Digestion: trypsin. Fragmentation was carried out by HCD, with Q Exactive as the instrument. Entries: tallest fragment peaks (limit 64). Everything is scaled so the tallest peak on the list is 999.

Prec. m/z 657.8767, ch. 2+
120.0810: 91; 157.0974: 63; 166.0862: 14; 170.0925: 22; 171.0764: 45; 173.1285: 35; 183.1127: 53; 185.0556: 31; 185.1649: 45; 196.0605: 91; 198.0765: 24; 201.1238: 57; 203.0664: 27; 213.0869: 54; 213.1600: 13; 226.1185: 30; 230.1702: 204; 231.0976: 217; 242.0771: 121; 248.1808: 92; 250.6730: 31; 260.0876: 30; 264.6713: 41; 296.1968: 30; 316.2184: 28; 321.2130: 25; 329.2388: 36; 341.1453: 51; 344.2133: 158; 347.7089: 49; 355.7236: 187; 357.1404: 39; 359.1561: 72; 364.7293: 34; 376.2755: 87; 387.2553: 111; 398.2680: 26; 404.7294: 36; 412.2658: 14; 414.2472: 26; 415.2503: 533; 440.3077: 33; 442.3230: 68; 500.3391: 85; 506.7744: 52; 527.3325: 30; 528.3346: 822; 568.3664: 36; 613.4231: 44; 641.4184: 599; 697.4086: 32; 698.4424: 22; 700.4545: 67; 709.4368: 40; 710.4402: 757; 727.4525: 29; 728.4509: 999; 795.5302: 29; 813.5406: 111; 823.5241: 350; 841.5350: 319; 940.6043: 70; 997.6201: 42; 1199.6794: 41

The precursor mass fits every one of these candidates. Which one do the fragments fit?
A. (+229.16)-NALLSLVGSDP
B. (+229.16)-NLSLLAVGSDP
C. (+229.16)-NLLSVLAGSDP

The answer is (+229.16)-NALLSLVGSDP, option A. A count of matched b and y ions gives 10 for A, 6 for B and 5 for C.

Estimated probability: 0.99
What each peak is: 157.0974 [internal VG], 173.1285 [internal LS-CO], 183.1127 [internal LS-H2O], 185.0556 [internal SD-H2O], 185.1649 [internal LV-CO], 201.1238 [internal LS], 203.0664 [internal SD], 213.0869 [y2-H2O], 213.1600 [internal LV], 230.1702 [whole tag], 231.0976 [y2], 242.0771 [internal GSD-H2O], 260.0876 [internal GSD], 316.2184 [a1], 344.2133 [b1], 357.1404 [y4-H2O], 359.1561 [internal VGSD], 387.2553 [a2], 415.2503 [b2], 500.3391 [a3], 528.3346 [b3], 613.4231 [a4], 641.4184 [b4], 700.4545 [a5], 710.4402 [b5-H2O], 728.4509 [b5], 813.5406 [a6], 823.5241 [b6-H2O], 841.5350 [b6], 940.6043 [b7], 997.6201 [b8], 1199.6794 [b10]